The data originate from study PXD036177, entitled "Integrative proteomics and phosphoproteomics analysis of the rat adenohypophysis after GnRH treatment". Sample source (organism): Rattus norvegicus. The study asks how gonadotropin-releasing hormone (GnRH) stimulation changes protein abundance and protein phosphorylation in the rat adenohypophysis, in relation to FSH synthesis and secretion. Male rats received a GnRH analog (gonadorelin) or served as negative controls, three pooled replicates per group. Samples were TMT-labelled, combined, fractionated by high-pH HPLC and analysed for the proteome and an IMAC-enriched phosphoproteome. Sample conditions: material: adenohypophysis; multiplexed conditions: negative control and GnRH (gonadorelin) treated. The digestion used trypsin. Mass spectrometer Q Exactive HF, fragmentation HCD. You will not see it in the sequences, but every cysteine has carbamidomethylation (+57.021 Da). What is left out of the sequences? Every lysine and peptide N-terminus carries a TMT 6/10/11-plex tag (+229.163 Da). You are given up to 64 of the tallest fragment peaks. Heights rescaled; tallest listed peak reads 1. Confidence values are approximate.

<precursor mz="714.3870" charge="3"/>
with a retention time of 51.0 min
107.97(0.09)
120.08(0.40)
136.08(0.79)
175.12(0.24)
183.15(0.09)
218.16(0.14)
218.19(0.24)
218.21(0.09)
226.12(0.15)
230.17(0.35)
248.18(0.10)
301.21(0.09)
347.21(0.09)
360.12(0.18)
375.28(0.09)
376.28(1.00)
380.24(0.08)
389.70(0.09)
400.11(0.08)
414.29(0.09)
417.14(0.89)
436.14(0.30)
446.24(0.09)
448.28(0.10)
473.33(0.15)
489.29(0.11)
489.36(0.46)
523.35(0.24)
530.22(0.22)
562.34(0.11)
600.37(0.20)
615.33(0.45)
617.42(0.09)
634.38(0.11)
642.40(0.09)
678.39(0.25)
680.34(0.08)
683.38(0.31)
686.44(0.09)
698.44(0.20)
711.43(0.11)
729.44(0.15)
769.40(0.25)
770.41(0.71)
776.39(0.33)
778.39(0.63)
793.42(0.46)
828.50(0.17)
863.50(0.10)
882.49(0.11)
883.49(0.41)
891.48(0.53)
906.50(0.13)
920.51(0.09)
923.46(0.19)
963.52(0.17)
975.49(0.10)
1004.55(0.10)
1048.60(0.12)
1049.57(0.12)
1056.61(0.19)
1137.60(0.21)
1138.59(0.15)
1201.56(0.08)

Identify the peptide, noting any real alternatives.
NAAEYLLSSGIN[Deamidated]GSFLVR
Confidence in the match: 98%

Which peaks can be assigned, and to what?
175.12 y1, 678.39 y6, 793.42 y7, 906.50 y8, 963.52 y9, 1137.60 y11, 615.33 b4, 778.39 b5, 891.48 b6, 1004.55 b7, 776.39 y7-NH3, 120.08 Imm-F, 136.08 Imm-Y, 230.17 cleaved tag

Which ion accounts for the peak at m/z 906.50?
The peak at m/z 906.50 is y8: the last 8 residues (INGSFLVR), charge 1+.

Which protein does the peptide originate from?
Tyrosine-protein kinase (Q2PYT3), residues 154 to 171 (shared; other genes: 1).

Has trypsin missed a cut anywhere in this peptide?
Missed sites: 0.